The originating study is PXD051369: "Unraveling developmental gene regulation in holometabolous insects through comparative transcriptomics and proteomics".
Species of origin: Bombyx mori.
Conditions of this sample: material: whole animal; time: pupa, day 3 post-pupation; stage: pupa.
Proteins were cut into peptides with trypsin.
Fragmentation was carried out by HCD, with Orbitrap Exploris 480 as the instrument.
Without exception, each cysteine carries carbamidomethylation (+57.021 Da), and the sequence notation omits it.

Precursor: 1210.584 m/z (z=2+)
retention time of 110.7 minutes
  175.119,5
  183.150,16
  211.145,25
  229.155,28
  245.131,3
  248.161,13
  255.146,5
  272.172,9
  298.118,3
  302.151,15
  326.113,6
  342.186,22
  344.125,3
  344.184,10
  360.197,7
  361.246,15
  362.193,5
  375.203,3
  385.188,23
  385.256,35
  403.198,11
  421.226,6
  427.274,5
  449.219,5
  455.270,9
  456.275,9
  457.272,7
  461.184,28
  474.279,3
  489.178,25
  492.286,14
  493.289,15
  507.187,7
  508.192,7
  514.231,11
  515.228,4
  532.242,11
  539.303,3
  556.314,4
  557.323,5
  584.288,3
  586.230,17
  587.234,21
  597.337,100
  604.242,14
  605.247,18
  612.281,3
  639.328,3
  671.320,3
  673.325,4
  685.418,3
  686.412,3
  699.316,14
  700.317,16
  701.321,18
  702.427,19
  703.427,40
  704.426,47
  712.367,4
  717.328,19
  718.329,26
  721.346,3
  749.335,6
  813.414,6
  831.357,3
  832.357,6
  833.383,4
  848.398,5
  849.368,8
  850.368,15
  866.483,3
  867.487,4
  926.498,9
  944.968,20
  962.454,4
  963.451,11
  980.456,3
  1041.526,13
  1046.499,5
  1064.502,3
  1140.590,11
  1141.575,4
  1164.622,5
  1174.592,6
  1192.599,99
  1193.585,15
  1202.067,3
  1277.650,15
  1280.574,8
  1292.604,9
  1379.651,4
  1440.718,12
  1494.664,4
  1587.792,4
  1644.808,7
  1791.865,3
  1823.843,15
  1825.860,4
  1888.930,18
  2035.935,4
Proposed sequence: (+26.02)-AGFTEPFGFYHVDITDPDLPR - moderate
Identified fragments: 175.119 (y1), 272.172 (y2), 385.256 (y3), 597.337 (y5), 712.367 (y6), 813.414 (y7), 926.498 (y8), 1041.526 (y9), 1140.590 (y10), 1277.650 (y11), 639.328 (y11²⁺), 1440.718 (y12), 1587.792 (y13), 1644.808 (y14), 1791.865 (y15), 1888.930 (y16), 944.968 (y16²⁺), 302.151 (b3), 403.198 (b4), 532.242 (b5), 833.383 (b8), 980.456 (b9), 1280.574 (b11), 1379.651 (b12), 1494.664 (b13), 1823.843 (b16), 2035.935 (b18), 255.146 (y2-NH3), 385.188 (b4-H2O), 514.231 (b5-H2O), 962.454 (b9-H2O), 375.203 (a4), 1202.067 (precursor-NH3²⁺), 449.219 (internal-PFGF), 515.228 (internal-FGFY), 612.281 (internal-PFGFY)